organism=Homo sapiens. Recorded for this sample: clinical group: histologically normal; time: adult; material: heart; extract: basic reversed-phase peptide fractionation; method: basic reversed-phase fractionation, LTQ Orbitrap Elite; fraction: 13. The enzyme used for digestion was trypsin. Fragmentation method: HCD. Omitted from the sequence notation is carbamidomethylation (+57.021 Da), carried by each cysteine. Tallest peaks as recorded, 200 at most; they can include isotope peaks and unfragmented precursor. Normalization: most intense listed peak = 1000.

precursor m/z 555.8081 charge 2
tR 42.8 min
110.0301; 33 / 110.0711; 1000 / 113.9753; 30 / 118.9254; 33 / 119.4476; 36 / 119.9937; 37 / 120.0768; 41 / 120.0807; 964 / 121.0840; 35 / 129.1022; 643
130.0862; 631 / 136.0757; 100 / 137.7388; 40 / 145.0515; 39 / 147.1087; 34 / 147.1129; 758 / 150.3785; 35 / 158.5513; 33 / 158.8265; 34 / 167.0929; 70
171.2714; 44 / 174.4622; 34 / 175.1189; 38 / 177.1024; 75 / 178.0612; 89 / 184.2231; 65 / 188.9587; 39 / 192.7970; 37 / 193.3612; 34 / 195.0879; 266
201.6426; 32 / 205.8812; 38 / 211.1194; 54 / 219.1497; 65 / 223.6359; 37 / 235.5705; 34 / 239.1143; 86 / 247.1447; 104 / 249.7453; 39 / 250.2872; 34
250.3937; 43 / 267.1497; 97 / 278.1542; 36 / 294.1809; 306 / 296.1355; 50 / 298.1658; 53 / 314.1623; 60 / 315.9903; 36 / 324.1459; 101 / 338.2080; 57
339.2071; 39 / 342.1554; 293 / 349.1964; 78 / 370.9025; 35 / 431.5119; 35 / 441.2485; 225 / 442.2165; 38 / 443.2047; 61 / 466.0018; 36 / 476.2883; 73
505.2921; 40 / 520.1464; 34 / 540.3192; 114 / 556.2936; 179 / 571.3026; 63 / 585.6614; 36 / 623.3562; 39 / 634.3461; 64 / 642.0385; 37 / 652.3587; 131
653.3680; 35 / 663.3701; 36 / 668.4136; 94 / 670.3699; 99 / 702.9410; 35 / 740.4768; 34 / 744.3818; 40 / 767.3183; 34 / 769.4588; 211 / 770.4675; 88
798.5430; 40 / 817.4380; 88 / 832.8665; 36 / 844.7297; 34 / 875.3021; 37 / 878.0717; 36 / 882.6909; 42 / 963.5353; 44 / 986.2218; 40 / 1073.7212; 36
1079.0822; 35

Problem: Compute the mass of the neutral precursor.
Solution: It comes to 1109.602 Da, via (m/z − 1.00728) × 2.

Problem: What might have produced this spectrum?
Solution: FGHTKVFFK
Estimated probability: 99%
Alternative assignments: none

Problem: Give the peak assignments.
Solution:
147.1129	y1
294.1809	y2
441.2485	y3
540.3192	y4
668.4136	y5
769.4588	y6
963.5353	y8
342.1554	b3
443.2047	b4
571.3026	b5
670.3699	b6
817.4380	b7
129.1022	y1-H2O
130.0862	y1-NH3
324.1459	b3-H2O
652.3587	b6-H2O
177.1024	a2
314.1623	a3
167.0929	GH-CO internal
195.0879	GH internal
211.1194	HT-CO internal
219.1497	VF-CO internal
239.1143	HT internal
247.1447	VF internal
296.1355	GHT internal
476.2883	TKVF internal
110.0711	imm. H
120.0807	imm. F
121.0840	imm. F 13C
653.3680	b6-H2O 13C
770.4675	y6 13C

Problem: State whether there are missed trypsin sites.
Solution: 1 found, after K5.

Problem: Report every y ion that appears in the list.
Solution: y1, y2, y3, y4, y5, y6 and y8.

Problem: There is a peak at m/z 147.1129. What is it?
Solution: The annotation at m/z 147.1129 is y1, which stands for the last residue (K), charge 1+.

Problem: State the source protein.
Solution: Myosin-2 (MYH2, Q9UKX2), residues 764 to 772 (not unique: other genes encoding it, 7).